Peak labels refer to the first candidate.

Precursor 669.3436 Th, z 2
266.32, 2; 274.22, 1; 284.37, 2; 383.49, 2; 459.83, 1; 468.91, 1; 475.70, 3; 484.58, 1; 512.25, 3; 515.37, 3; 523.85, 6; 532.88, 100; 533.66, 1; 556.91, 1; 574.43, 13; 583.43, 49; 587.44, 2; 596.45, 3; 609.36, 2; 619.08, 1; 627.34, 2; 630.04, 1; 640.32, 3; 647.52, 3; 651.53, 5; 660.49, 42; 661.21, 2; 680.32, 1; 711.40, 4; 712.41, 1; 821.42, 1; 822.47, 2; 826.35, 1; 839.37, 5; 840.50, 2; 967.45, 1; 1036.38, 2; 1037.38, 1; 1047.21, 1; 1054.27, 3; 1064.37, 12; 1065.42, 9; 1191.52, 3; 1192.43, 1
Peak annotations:
  532.88 y9(2+)
  583.43 y10(2+)
  660.49 precursor-H2O(2+)
  574.43 y10-H2O(2+)
  1064.37 y9
  1065.42 y9+i
  523.85 y9-H2O(2+)
  839.37 y7
  711.40 y6
  640.32 y5
  1191.52 b11
  596.45 b11(2+)
  512.25 y4
  840.50 y7+i
  1192.43 b11+i
  712.41 y6+i
  826.35 b8
Sequences that fit:
1. TATPQQAQEVHK 99%
Modified residues: none | Intensity explained: 85% | Backbone bonds with an ion: 7 of 11 | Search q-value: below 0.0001

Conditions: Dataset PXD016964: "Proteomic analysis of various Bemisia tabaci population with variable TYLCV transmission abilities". Source species: Bemisia tabaci. The sample: material: whole adult insects; medium: cotton seedlings. Protein cleavage by trypsin. What were the spectra measured on? LTQ Orbitrap Velos. MS2 resolution: low (0.5 m/z tolerance).